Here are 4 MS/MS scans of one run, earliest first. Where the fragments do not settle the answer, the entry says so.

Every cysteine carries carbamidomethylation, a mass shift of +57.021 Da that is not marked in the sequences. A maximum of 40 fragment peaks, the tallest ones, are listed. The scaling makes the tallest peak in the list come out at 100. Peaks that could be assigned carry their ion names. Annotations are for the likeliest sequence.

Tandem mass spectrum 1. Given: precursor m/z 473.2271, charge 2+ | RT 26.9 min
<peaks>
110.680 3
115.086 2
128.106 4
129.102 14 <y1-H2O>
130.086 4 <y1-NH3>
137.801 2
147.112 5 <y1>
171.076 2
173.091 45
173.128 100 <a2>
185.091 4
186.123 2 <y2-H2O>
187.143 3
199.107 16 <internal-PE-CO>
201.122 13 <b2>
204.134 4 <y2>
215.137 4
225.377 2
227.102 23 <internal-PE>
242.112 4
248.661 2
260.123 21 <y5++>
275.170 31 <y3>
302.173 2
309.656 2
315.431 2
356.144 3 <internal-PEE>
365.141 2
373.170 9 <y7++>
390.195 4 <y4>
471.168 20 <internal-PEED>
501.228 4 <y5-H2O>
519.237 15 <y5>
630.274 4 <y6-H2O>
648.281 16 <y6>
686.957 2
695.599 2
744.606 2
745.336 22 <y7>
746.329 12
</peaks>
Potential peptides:
1. SIPEEDAGK [0.99]

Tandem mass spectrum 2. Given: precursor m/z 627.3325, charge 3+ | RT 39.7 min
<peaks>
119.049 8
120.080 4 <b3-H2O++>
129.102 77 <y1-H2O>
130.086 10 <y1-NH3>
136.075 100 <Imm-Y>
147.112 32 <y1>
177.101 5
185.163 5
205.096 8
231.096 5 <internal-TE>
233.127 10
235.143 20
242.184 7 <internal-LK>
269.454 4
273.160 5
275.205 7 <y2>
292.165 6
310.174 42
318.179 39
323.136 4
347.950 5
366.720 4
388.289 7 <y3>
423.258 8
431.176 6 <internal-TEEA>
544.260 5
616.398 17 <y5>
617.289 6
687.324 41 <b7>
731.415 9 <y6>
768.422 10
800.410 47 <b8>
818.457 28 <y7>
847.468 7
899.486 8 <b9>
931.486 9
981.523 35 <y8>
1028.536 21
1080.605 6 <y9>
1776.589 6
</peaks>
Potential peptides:
1. KAGTEEAIVYSDIDLKK [0.99]

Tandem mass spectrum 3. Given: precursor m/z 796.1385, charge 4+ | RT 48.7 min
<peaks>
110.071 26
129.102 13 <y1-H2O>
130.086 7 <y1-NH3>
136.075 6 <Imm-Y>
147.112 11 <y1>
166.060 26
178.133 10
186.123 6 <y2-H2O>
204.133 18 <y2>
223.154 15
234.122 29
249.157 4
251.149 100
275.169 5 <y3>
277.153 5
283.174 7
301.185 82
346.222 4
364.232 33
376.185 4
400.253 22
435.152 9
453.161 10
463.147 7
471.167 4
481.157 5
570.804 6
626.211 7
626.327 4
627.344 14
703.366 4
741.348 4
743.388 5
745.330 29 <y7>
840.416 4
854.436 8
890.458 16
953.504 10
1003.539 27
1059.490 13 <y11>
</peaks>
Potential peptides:
1. (+43.01)-ESTQKLSEVAKECSIYLIGGSIPEEDAGK [0.60]

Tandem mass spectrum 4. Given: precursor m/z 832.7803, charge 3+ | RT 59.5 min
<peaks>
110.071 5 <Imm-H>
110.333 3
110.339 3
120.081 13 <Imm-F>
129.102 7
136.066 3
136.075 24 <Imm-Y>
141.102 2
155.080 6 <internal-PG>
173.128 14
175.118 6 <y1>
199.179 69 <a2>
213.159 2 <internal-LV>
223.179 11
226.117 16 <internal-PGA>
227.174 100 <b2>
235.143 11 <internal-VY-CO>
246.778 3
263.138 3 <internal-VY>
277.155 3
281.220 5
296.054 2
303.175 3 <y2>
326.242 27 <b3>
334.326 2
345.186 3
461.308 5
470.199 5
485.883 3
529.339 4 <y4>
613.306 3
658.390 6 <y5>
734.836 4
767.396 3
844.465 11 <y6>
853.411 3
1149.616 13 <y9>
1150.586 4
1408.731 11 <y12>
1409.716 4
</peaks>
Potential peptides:
1. LLVYPGAFNLTTGPAHWELLQR [0.90]

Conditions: In terms of species, the sample is from Homo sapiens. The fragments were produced by HCD.